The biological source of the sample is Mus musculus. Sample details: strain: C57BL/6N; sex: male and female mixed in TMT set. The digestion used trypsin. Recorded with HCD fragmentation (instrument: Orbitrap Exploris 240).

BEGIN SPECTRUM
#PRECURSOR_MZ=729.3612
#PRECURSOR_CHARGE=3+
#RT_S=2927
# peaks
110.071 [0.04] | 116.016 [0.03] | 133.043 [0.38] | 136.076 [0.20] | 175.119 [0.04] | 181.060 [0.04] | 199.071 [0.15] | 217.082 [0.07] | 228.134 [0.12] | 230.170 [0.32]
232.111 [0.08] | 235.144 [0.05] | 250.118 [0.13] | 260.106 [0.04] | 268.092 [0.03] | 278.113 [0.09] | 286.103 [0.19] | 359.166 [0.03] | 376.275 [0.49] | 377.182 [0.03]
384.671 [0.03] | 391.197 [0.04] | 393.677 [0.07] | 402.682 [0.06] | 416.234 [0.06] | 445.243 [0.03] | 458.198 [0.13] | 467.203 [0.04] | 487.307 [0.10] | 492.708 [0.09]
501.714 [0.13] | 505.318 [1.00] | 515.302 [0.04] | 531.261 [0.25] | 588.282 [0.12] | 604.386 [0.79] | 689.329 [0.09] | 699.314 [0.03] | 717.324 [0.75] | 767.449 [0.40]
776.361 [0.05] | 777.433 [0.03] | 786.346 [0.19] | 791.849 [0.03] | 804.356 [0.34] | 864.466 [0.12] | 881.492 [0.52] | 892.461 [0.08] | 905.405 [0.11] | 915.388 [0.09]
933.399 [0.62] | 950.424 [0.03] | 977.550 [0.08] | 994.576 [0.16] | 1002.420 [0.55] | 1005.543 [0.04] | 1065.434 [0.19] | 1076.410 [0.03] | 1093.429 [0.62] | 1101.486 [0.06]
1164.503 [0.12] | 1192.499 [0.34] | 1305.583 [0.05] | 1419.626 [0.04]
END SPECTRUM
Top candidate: [+229.1629]-GEDGESEC[+57.0215]VINYVEK[+229.1629] (99%)
Modified residues: a TMT 6/10/11-plex tag on the N-terminus, carbamidomethylation on C8 and a TMT 6/10/11-plex tag on K15
Error: +0.1 ppm
Cleavages seen: 13 of 14
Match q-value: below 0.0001
Protein's organism: Mus musculus
Measured neutral mass: 2185.062 Da
Fragment ions: immonium C(cam) at 133.043 | immonium Y at 136.076 | internal ES-H2O at 199.071 | internal ES at 217.082 | internal IN at 228.134 | whole tag at 230.170 | internal C[+57.0215]V-CO at 232.111 | internal NY-CO at 250.118 | internal C[+57.0215]V at 260.106 | internal NY at 278.113 | y1 at 376.275 | internal NYV at 377.182 | internal INY at 391.197 | b2 at 416.234 | y2-H2O at 487.307 | y2 at 505.318 | b3 at 531.261 | b4 at 588.282 | y3 at 604.386 | a5 at 689.329 | b5-H2O at 699.314 | b5 at 717.324 | y4 at 767.449 | a6 at 776.361 | b6-H2O at 786.346 | b6 at 804.356 | y5-NH3 at 864.466 | y5 at 881.492 | a7 at 905.405 | b7-H2O at 915.388 | b7 at 933.399 | y6-NH3 at 977.550 | y6 at 994.576 | a8 at 1065.434 | b8 at 1093.429 | a9 at 1164.503 | b9 at 1192.499 | b10 at 1305.583 | b11 at 1419.626